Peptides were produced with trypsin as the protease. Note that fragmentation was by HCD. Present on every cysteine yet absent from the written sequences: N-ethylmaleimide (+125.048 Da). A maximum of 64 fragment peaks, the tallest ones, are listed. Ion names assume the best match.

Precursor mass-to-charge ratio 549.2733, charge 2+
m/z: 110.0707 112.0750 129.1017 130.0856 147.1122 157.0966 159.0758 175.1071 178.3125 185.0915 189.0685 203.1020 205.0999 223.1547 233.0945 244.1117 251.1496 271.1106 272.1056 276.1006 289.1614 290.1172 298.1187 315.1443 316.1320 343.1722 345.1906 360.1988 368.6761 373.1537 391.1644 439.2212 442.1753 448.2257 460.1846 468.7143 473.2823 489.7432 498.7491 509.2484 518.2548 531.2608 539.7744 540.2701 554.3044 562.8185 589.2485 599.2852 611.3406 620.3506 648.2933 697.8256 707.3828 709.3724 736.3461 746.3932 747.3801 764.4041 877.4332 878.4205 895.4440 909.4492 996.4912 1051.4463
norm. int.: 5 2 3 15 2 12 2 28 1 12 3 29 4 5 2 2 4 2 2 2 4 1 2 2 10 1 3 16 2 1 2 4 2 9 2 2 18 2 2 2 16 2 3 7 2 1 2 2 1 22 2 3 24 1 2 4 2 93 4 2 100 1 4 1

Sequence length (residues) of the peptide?
10 residues.

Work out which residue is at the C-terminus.
Arginine [R].

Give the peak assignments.
289.1614	y2 +NR
360.1988	y3 +A
473.2823	y4 +I
620.3506	y5 +F
707.3828	y6 +S
764.4041	y7 +G
895.4440	y8 +M
448.2257	y8++
996.4912	y9 +T
498.7491	y9++
203.1020	b2 +TT
391.1644	b4 +MG
343.1722	y3-NH3
345.1906	y6-H2O++
746.3932	y7-H2O
747.3801	y7-NH3
877.4332	y8-H2O
878.4205	y8-NH3
439.2212	y8-H2O++
489.7432	y9-H2O++
185.0915	b2-H2O
316.1320	b3-H2O
373.1537	b4-H2O
460.1846	b5-H2O
175.1071	a2
540.2701	parent-H2O++
189.0685	MG internal
205.0999	TM-CO internal
233.0945	TM internal
272.1056	TMG-H2O internal
276.1006	MGS internal
290.1172	TMG internal

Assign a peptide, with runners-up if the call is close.
TTMGSFIANR (very strong, 99%)

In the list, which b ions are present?
b2 and b4.